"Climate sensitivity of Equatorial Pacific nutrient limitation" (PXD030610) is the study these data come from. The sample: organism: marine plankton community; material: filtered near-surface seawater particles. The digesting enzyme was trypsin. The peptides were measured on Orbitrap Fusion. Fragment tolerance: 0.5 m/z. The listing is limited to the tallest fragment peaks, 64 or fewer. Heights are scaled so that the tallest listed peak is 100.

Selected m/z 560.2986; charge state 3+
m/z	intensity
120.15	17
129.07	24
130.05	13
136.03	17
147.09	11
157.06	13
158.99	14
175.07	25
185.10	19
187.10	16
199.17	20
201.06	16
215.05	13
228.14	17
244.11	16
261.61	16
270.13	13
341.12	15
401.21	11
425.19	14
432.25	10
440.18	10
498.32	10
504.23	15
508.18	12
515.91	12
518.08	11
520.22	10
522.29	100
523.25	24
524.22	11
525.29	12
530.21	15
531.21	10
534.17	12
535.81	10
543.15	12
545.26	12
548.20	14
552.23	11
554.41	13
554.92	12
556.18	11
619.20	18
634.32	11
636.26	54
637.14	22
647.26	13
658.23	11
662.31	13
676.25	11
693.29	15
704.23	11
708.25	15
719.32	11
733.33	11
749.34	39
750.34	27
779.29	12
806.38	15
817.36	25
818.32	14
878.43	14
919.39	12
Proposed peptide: VGLIGDDFILNPSYR, 99%
Modified residues: none
Molecular formula: C77H119N19O23
Monoisotopic mass: 1677.8726 Da
Precursor error: +0.8 ppm
Fragment annotation: y1+ = 175.07, y3+ = 425.19, y5+ = 636.26, y6+ = 749.34, b2+ = 157.06, b3+ = 270.13, b5+ = 440.18, b8+ = 817.36, y4-H2O+ = 504.23, a2+ = 129.07, y4+ or b10++ = 522.29, imm. F = 120.15, imm. Y = 136.03, y5+ M+1 = 637.14, b8+ M+1 = 818.32